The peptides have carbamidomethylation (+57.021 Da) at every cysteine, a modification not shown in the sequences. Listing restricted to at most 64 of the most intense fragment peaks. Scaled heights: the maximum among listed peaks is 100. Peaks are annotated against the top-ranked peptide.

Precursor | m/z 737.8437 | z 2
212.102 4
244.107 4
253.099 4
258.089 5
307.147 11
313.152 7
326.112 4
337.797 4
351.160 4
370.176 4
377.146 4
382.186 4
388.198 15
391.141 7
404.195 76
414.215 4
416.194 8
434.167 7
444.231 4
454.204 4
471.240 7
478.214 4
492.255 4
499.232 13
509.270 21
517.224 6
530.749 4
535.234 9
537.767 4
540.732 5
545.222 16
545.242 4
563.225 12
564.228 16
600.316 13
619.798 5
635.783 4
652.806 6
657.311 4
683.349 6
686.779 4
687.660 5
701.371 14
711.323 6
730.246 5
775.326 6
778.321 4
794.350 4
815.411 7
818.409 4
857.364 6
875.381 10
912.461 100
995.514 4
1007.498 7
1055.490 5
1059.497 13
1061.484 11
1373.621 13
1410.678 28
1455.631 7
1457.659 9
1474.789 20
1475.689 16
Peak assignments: 307.15 -> y2 +CK, 404.20 -> y3 +P, 600.32 -> y5 +PV, 701.37 -> y6 +T, 815.41 -> y7 +N, 912.46 -> y8 +P, 1059.50 -> y9 +M[Oxidation], 1373.62 -> y12 +AGW, 416.19 -> b4, 563.23 -> b5 +M[Oxidation], 875.38 -> b8 +PNT, 683.35 -> y6-H2O, 212.10 -> b3-H2O, 499.23 -> b5-CH4SO, 545.22 -> b5-H2O, 857.36 -> b8-H2O, 1007.50 -> b10-CH4SO, 388.20 -> a4, 535.23 -> a5, 244.11 -> internal-GW, 258.09 -> internal-PC, 313.15 -> internal-PNT, 391.14 -> internal-GWM[Oxidation], 509.27 -> internal-PNTPV
Possible identities:
  TAGWM[Oxidation]PNTPVPCK (prob. 0.99)
Mods: oxidation on M5 | Chemical formula: C64H99N17O19S2 | Intensity explained: 61% | Backbone bonds with an ion: 8 of 12 | From protein: Large ribosomal subunit protein uL11m (mrpl19, Q9UTK2) | Residues: 46-58 | Protein's organism: Schizosaccharomyces pombe | Precursor neutral mass: 1473.673 Da | Stretches of unproven order: A2-W4, P9-V10, C12-K13

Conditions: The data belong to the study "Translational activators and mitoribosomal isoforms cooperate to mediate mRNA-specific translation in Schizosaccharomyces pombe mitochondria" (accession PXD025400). The sample was sourced from Schizosaccharomyces pombe 927. Sample details: material: mitochondria; extract: anti-cMyc immunoprecipitate. Digest: trypsin. These spectra were measured on timsTOF Pro.